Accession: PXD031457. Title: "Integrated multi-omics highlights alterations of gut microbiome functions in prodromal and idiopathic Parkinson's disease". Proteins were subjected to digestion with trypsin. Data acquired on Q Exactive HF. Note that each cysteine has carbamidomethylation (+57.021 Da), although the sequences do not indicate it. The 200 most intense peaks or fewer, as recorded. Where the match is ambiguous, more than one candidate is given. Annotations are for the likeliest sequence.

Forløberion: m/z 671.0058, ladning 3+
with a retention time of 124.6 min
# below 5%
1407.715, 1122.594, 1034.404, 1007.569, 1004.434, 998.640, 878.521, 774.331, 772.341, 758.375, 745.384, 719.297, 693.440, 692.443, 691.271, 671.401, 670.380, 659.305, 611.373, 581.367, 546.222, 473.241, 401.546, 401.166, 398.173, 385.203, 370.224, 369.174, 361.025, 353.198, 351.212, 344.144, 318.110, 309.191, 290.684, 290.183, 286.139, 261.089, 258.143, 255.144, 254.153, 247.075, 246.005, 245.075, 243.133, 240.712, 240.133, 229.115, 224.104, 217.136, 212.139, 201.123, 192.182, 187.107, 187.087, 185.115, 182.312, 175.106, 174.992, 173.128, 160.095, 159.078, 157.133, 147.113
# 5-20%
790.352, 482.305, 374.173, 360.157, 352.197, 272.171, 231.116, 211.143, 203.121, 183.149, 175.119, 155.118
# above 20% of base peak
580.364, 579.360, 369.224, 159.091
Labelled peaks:
  175.119 y(1) +R
  272.171 y(2) +P
  369.224 y(3) +P
  185.115 y(3)^2
  482.305 y(4) +L
  579.360 y(5) +P
  290.183 y(5)^2
  692.443 y(6) +I
  878.521 y(7) +W
  1007.569 y(8) +T(+27.99)
  1122.594 y(9) +D
  1407.715 y(12) +DAV
  231.116 b(2) +VM
  360.157 b(3) +E
  473.241 b(4) +L
  719.297 b(6) +MD
  790.352 b(7) +A
  1004.434 b(9) +VD
  255.144 y(2)-NH3
  351.212 y(3)-H2O
  352.197 y(3)-NH3
  772.341 b(7)-H2O
  203.121 a(2)
  183.149 int. IP-CO
  211.143 int. IP
  243.133 int. EL
  245.075 int. DT(+27.99)
  247.075 int. MD
  261.089 int. ME
  286.139 int. DAV
  318.110 int. MDA
  344.144 int. VDT(+27.99)
  374.173 int. MEL
  401.166 int. DAVD
  159.091 Imm-W
  160.095 Imm-W+i
  290.684 y(5)^2+i
  353.198 y(3)-NH3+i
  370.224 y(3)+i
  580.364 y(5)+i
  581.367 y(5)+2i
  693.440 y(6)+i
Top hit: VMELMDAVDT(+27.99)WIPLPPR
Probability correct: 90%
Other candidates: none
Modified residues: formylation on T10
Precursor error: +0.1 ppm
Explained intensity: 86%
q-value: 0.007
Neutral mass: 2009.996 Da